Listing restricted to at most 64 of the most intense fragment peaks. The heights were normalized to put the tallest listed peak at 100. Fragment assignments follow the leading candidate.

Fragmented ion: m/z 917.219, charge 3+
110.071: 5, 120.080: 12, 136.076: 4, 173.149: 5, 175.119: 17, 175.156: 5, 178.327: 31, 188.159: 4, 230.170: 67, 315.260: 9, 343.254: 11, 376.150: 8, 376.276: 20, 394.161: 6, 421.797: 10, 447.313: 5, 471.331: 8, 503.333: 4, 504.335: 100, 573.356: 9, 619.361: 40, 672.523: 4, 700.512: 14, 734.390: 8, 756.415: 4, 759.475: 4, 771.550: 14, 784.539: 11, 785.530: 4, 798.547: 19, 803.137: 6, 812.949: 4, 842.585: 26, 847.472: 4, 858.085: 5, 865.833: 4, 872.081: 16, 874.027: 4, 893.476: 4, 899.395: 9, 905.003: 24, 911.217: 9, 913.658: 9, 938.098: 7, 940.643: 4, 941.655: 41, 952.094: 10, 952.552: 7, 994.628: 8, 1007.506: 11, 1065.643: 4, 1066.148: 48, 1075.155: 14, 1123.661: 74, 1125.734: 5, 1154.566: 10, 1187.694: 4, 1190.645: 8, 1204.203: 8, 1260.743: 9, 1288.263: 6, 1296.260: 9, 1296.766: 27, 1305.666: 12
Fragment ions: 376.276 = y1 +K[TMT6plex], 447.313 = y2 +A, 504.335 = y3 +G, 619.361 = y4 +N[Deamidated], 734.390 = y5 +D, 847.472 = y6 +L, 1007.506 = y7 +C[Carbamidomethyl], 1154.566 = y8 +F, 756.415 = y9++ +K[TMT6plex], 905.003 = y12++ +PSI, 1204.203 = y16++, 803.137 = y16+++, 343.254 = b1 +[TMT6plex]-I, 700.512 = b2 +K[TMT6plex], 771.550 = b3 +A, 842.585 = b4 +A, 421.797 = b4++, 941.655 = b5 +V, 471.331 = b5++, 1125.734 = b7 +PS, 798.547 = b9++ +IK[TMT6plex], 872.081 = b10++ +F, 952.094 = b11++ +C[Carbamidomethyl], 1066.148 = b13++ +LD, 1123.661 = b14++ +N[Deamidated], 1187.694 = b16++ +GA, 315.260 = a1, 672.523 = a2, 913.658 = a5, 911.217 = p-H2O+++, 120.080 = imm(F), 230.170 = cleaved tag
Peptide call: [TMT6plex]-IK[TMT6plex]AAVPSIK[TMT6plex]FC[Carbamidomethyl]LDN[Deamidated]GAK[TMT6plex]
Conf.: very high, 99%
Also possible: none close
Modifications: a TMT 6/10/11-plex tag on the N-terminus, a TMT 6/10/11-plex tag on K2, a TMT 6/10/11-plex tag on K9, carbamidomethylation on C11, deamidation on N14 and a TMT 6/10/11-plex tag on K17; Chemical formula: C114[13C]16H217N25[15N]4O32S; Protein match: Phosphoglycerate kinase 1 (PGK1, P00558); Observed mass: 2748.635 Da

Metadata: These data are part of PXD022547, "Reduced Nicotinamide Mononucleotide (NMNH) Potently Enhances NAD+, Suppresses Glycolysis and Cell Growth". The material is from Homo sapiens. Sample details: material: cultured cells. Proteins were proteolysed with trypsin. The instrument in this experiment was Orbitrap Fusion Lumos; ions were fragmented by HCD.